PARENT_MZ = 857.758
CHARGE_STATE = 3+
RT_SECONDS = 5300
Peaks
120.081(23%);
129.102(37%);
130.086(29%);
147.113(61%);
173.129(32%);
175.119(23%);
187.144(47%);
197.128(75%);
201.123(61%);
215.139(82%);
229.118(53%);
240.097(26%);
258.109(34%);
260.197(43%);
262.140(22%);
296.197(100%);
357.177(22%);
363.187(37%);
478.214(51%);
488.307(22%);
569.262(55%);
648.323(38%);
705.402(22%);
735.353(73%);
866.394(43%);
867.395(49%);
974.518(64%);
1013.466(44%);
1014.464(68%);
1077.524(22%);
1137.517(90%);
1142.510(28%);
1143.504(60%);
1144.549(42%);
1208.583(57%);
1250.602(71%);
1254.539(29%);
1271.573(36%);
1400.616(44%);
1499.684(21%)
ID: AAIVHNVDSDDLISM(ox)GSNDIEVLK - high, 90%
Modifications: oxidation on M15
Chemical formula: C108H179N29O41S
Calculated monoisotopic mass: 2570.2534 Da
Explained intensity: 30%
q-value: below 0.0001
Source protein: E3 ubiquitin-protein ligase RNF13 (RNF13, O43567)
Organism: Homo sapiens
Order taken from the database: A1-V7, D8-D11, S14-M15, G16-I20, E21-V22
Peak labels:
- 147.113: y1 +K
- 260.197: y2 +L
- 488.307: y4 +EV
- 974.518: y9
- 1208.583: y11 +SM(ox)
- 705.402: b7
- 1137.517: b11
- 569.262: b11²⁺
- 1250.602: b12 +L
- 129.102: y1-H2O
- 130.086: y1-NH3
Probably co-isolated: LTVEQEFMSGIDTDK/2 at m/z 856.91, with b2 215.139, y2 262.140, y3 363.187, y4 478.214, y6 648.323, y7 735.353, y8 866.394, y9 1013.466, y10 1142.510

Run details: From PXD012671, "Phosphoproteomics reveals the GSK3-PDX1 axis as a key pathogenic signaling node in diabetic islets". The study's record names Homo sapiens and Mus musculus. The protein sample was treated with trypsin for digestion. These are HCD spectra acquired on Q Exactive.